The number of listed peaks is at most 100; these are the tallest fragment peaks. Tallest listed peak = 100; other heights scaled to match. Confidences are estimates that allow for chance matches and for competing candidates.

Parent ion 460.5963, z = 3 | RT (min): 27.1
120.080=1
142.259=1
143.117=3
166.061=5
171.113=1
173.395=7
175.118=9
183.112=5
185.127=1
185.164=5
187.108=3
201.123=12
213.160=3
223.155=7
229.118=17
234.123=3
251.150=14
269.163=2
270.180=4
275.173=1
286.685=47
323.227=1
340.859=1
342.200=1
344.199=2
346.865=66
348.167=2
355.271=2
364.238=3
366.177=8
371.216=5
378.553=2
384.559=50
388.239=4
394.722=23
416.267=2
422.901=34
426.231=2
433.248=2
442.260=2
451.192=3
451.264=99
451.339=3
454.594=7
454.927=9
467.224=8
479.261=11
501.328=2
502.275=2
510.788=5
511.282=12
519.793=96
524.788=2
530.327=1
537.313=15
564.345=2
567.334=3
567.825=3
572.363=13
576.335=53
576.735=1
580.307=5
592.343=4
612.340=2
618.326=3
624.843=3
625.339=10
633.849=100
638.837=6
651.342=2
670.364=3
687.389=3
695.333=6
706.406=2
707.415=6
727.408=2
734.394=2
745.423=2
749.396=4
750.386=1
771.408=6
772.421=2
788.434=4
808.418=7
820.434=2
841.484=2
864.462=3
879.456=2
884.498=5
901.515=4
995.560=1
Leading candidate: IDIHLTDAIGRR
Conf.: near certain, 99%
Mods: none; Share of listed intensity explained: 85%; Bonds covered: 10 of 11; Source protein: Threonine--tRNA ligase (thrZ, A0A0D8FXE8); Location: 467-478; Protein's organism: Ferrimicrobium acidiphilum
Peaks accounted for: 633.849 -> y11(2+); 451.264 -> y8(2+); 519.793 -> y9(2+); 346.865 -> y9(3+); 576.335 -> y10(2+); 384.559 -> y10(3+); 286.685 -> y5(2+); 422.901 -> y11(3+); 394.722 -> y7(2+); 229.118 -> b2; 251.150 -> int. IH; 572.363 -> y5; 511.282 -> y9-NH3(2+); 201.123 -> a2; 479.261 -> b4; 625.339 -> y11-NH3(2+); 175.118 -> y1; 454.927 -> prec-H2O(3+) 13C; 467.224 -> int. HLTD; 366.177 -> int. DIH; 223.155 -> int. IH-CO; 808.418 -> b7; 454.594 -> prec-H2O(3+); 771.408 -> y7-NH3; 371.216 -> y3-NH3; 884.498 -> y8-NH3; 510.788 -> y9-H2O(2+); 901.515 -> y8; 388.239 -> y3; 788.434 -> y7; 592.343 -> b5; 624.843 -> y11-H2O(2+); 670.364 -> y6-NH3; 567.334 -> y10-H2O(2+); 567.825 -> y10-NH3(2+); 143.117 -> int. IG-CO; 687.389 -> y6; 879.456 -> b8; 442.260 -> y8-H2O(2+); 344.199 -> y6(2+); 501.328 -> y4; 342.200 -> b3; 185.127 -> int. AI; 171.113 -> int. IG

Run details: Material from Ferrimicrobium acidiphilum DSM 19497 was analysed. Experimental condition: run type: fraction series; strain: DSM 19497; material: cells; fraction: basic reverse phase fraction 11. Proteolytic enzyme: trypsin. Fragmentation: HCD; instrument: Orbitrap Fusion.